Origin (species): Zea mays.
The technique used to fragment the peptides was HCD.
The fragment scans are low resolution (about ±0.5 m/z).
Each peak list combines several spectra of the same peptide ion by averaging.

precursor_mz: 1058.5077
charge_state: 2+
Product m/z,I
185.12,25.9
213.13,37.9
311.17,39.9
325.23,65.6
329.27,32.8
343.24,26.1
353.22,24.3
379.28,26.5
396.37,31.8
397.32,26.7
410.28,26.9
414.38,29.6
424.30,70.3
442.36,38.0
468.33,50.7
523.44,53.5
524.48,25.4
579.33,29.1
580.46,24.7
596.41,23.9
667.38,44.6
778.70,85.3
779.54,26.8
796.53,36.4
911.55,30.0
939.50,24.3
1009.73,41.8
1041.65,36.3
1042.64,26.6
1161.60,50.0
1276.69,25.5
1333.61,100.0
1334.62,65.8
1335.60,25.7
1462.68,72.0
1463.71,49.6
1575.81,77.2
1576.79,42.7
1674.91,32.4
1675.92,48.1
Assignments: 1333.61 y12, 1575.81 y14, 1462.68 y13, 424.30 b5-18, 1334.62 y12+i, 325.23 b4-18, 523.44 b6-18, 468.33 y4, 1161.60 y10, 1463.71 y13+i, 667.38 y6, 1576.79 y14+i, 442.36 b5, 796.53 y7, 1674.91 y15, 911.55 y8, 414.38 a5, 579.33 y5-17, 1042.64 b11, 343.24 b4, 1276.69 y11, 596.41 y5
Candidate sequences: {"LGATVVLEGDSYDEAQSYAK": "99%"}
Modifications: none
Chemical formula: C92H142N22O35
Calculated monoisotopic mass: 2115.0008 Da
Bonds covered: 13 of 19